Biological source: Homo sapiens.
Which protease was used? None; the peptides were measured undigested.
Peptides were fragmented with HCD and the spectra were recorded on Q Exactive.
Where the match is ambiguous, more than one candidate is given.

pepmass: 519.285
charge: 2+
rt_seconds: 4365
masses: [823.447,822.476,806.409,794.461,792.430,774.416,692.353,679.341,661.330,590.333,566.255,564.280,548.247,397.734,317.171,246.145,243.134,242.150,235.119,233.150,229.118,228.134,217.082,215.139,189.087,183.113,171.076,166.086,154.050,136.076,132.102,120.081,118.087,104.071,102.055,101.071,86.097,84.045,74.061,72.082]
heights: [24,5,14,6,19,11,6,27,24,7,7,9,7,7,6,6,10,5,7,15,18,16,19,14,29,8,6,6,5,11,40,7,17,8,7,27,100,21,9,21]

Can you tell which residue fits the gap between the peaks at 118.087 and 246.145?
A difference of 128.058 is observed; it matches glutamine (Q), residue mass 128.059.

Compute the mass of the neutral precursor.
1036.555 Da; that is (m/z − 1.00728) times 2.

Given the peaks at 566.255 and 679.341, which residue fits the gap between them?
A gap of 113.086 fits leucine or isoleucine (L/I), residue mass 113.084.

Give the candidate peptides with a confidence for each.
EELHGLIQV (confident)

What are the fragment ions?
mz,ion
72.082,imm V
84.045,imm E-H2O
86.097,imm L/I
101.071,imm Q
102.055,a1
118.087,y1
215.139,int(EL-CO)
228.134,y2-H2O
229.118,y2-NH3
242.150,int(IQ)
243.134,int(EL)
246.145,y2
548.247,b5-H2O
566.255,b5
661.330,b6-H2O
679.341,b6
774.416,b7-H2O
792.430,b7